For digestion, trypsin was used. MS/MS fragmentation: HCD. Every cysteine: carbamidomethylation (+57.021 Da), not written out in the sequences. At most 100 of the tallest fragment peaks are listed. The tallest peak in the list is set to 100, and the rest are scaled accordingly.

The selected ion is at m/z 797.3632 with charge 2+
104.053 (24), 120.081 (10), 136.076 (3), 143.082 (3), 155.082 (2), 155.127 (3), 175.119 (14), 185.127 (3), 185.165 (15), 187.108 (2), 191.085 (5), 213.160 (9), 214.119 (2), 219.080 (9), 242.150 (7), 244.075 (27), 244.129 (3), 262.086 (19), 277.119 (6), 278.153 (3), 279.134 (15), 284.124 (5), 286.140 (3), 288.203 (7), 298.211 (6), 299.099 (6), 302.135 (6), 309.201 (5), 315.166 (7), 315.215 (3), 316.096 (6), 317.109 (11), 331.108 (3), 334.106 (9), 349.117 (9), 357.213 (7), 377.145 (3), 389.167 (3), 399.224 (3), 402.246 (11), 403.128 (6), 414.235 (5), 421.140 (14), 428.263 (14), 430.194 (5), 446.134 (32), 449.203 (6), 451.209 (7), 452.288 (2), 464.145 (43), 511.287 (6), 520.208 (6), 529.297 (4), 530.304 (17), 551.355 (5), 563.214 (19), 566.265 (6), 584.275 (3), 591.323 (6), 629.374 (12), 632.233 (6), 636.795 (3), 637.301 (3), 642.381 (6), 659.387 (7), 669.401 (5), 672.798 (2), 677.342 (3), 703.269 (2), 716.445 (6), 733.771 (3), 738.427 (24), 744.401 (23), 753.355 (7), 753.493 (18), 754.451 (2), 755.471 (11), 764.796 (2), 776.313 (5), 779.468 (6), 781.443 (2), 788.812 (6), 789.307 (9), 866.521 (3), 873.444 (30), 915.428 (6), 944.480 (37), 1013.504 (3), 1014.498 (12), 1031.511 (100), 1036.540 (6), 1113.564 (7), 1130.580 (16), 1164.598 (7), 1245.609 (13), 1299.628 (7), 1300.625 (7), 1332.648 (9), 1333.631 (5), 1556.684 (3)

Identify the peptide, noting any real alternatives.
(+43.01)-SMSDVSAEDVQNLR
Certainty: almost certain
Other candidates: none

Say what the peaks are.
mz,ion
175.119,y1
288.203,y2
402.246,y3
530.304,y4
629.374,y5
744.401,y6
873.444,y7
944.480,y8
1031.511,y9
1130.580,y10
1245.609,y11
1332.648,y12
262.086,b2
349.117,b3
464.145,b4
563.214,b5
1013.504,y9-H2O
1113.564,y10-NH3
244.075,b2-H2O
331.108,b3-H2O
446.134,b4-H2O
632.233,b6-H2O
703.269,b7-H2O
187.108,int. VS
191.085,int. MS-CO
219.080,int. MS
284.124,int. SDV-H2O
302.135,int. SDV
316.096,int. MSD-H2O
334.106,int. MSD
389.167,int. SDVS
104.053,M immonium

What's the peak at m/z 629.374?
You are looking at y5 at m/z 629.374, which corresponds to the last 5 residues (VQNLR), charge 1+.

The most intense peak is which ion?
You are looking at y9 at m/z 1031.511, which corresponds to the last 9 residues (SAEDVQNLR), charge 1+.

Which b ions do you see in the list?
b2, b3, b4 and b5.

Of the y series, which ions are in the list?
y1, y2, y3, y4, y5, y6, y7, y8, y9, y10, y11 and y12.